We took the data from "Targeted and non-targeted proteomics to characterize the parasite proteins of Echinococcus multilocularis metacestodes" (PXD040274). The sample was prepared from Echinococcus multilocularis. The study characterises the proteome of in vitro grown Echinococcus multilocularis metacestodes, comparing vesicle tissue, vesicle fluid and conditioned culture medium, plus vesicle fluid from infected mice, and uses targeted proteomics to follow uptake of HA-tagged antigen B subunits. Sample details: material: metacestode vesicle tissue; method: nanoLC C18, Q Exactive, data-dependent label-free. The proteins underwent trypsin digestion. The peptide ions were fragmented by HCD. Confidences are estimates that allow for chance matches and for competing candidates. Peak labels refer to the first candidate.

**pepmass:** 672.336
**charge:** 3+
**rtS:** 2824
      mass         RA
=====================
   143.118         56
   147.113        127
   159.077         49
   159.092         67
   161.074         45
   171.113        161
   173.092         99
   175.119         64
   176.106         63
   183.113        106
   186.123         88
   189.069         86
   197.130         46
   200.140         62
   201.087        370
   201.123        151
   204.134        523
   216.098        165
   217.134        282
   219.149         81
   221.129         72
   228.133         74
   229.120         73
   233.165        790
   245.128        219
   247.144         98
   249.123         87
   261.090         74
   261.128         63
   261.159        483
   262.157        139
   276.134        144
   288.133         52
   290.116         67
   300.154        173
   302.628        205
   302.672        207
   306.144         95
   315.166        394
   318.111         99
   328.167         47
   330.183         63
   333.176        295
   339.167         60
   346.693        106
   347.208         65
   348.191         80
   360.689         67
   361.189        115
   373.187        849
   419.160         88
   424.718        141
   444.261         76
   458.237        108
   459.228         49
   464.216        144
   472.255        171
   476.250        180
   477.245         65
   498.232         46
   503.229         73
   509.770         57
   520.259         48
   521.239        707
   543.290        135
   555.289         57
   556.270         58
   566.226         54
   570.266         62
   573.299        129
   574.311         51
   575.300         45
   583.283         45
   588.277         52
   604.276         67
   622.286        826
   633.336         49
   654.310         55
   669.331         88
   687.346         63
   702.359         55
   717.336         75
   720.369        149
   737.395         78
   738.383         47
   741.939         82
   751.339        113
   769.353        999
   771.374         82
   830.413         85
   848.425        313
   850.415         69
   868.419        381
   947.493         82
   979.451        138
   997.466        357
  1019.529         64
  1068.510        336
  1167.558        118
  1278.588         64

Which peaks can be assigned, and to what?
147.113 -> y(1), 204.134 -> y(2), 333.176 -> y(3), 464.216 -> y(4), 521.239 -> y(5), 622.286 -> y(6), 769.353 -> y(7), 868.419 -> y(8), 997.466 -> y(9), 1068.510 -> y(10), 1167.558 -> y(11), 261.159 -> b(2), 348.191 -> b(3), 476.250 -> b(4), 573.299 -> b(5), 720.369 -> b(6), 848.425 -> b(7), 947.493 -> b(8), 186.123 -> y(2)-H2O, 315.166 -> y(3)-H2O, 503.229 -> y(5)-H2O, 604.276 -> y(6)-H2O, 751.339 -> y(7)-H2O, 850.415 -> y(8)-H2O, 979.451 -> y(9)-H2O, 1278.588 -> y(12)-NH3, 330.183 -> b(3)-H2O, 458.237 -> b(4)-H2O, 459.228 -> b(4)-NH3, 555.289 -> b(5)-H2O, 556.270 -> b(5)-NH3, 702.359 -> b(6)-H2O, 830.413 -> b(7)-H2O, 233.165 -> a(2), 143.118 -> int(VA-CO), 159.077 -> int(TG), 161.074 -> int(GM-CO), 171.113 -> int(VA), 173.092 -> int(AE-CO), 183.113 -> int(LS-H2O), 189.069 -> int(GM), 200.140 -> int(QV-CO), 201.087 -> int(AE), 201.123 -> int(LS), 216.098 -> int(SQ), 217.134 -> int(PF-CO), 219.149 -> int(VF-CO), 221.129 -> int(FT-CO), 228.133 -> int(QV), 229.120 -> int(EV), 245.128 -> int(PF), 247.144 -> int(VF), 249.123 -> int(FT), 261.090 -> int(ME), 276.134 -> int(FQ), 288.133 -> int(FTG-H2O), 290.116 -> int(TGM), 300.154 -> int(VAE), 306.144 -> int(FTG), 318.111 -> int(GME), 373.187 -> int(QPF), 419.160 -> int(TGME), 472.255 -> int(PFQV), 543.290 -> int(PFQVA)

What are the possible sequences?
FLSQPFQVAEVFTGMEGK (99%)

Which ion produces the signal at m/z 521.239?
m/z 521.239 is identified as y(5), representing the last 5 residues (GMEGK), charge 1+.

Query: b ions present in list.
b2, b3, b4, b5, b6, b7 and b8.